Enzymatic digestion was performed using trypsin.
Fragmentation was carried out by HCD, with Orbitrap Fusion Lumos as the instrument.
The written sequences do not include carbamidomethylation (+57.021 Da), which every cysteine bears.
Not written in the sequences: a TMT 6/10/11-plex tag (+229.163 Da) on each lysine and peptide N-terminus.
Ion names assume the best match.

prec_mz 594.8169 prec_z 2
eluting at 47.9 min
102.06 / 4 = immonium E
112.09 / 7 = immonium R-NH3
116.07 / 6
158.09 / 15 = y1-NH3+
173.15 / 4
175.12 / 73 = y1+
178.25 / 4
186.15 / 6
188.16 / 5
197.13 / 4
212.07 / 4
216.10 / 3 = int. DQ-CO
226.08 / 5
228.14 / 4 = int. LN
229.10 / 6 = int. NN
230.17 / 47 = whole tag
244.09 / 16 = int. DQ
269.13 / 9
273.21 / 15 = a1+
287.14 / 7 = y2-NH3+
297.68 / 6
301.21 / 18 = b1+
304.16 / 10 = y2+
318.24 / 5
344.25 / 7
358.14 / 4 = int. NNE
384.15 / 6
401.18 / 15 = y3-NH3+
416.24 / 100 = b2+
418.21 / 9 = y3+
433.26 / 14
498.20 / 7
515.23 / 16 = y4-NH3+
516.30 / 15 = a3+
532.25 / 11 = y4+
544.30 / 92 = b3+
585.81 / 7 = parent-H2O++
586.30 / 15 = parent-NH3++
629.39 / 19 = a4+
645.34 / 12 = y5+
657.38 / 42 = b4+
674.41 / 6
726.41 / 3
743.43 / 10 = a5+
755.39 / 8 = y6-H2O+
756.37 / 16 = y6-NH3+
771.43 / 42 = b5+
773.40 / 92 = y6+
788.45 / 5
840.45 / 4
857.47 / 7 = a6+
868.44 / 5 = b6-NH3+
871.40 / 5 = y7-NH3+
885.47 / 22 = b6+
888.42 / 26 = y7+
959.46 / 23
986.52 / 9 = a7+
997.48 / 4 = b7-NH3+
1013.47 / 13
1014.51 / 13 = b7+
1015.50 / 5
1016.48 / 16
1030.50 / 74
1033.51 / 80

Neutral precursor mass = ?
The neutral mass is 1187.619 Da, from (m/z − 1.00728) × 2.

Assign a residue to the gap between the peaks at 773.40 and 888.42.
The gap equals 115.02 and corresponds to aspartate (D), which has a residue mass of 115.03.

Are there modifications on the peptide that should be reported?
No reportable modification.

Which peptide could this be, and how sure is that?
ADQLNNER (high, 99%)

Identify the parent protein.
Helicase domain protein (Dhaf_0637, B8FV56), residues 358 to 365.

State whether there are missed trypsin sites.
There are none.

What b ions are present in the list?
b1, b2, b3, b4, b5, b6 and b7.